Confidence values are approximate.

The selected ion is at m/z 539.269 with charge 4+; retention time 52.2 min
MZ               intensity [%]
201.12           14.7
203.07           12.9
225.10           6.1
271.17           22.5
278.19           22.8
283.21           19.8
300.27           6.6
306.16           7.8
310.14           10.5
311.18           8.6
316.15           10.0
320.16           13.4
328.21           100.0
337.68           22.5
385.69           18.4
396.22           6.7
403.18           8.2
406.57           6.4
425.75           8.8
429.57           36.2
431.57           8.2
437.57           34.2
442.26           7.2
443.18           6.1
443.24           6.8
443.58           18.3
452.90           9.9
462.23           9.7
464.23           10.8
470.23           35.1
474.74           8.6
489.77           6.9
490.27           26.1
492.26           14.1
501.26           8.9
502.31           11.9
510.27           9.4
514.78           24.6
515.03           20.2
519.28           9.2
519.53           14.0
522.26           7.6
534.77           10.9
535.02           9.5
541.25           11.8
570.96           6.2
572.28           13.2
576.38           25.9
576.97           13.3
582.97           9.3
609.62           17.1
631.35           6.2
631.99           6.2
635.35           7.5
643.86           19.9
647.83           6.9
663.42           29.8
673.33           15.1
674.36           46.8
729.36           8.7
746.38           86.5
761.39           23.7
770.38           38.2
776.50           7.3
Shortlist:
  R[+6.0201]PLEEDFR[+6.0201]R[+6.0201]S[+79.9663]PTEDFR[+6.0201] 0.99
Mods: a heavy SILAC label on R1, a heavy SILAC label on R8, a heavy SILAC label on R9, phosphorylation on S10 and a heavy SILAC label on R16
Formula: C64[13C]24H137N28O32P
Calculated mass: 2153.0496 Da
Matched intensity: 43%
Backbone bonds with an ion: 7 of 15
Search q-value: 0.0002
Peaks accounted for: 328.21 y2 | 443.24 y3 | 673.33 y5 | 770.38 y6 | 385.69 y6²⁺ | 470.23 y10³⁺ | 631.35 b5 | 746.38 b6 | 406.57 b9³⁺ | 462.23 b10³⁺ | 609.62 b14³⁺ | 501.26 y8-H3PO4²⁺ | 541.25 y8-H2O²⁺ | 729.36 b6-NH3 | 519.28 b8-H2O²⁺ | 643.86 b10-H3PO4²⁺ | 514.78 precursor-H3PO4⁴⁺ | 534.77 precursor-H2O⁴⁺ | 535.02 precursor-NH3⁴⁺ | 443.18 internal PTED | 515.03 precursor-H3PO4⁴⁺ 13C

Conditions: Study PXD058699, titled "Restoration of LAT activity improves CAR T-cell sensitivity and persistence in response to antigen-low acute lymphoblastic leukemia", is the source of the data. Sample: Homo sapiens. Recorded for this sample: strain: Jurkat (CD22BBz CAR clone) co-incubated with NALM6; material: cells; time: 15 min co-incubation; extract: phosphopeptides (TiO2 and Fe-NTA enrichment); fraction: high pH fraction 5. For digestion, trypsin was used. Measured on Q Exactive HF-X (HCD).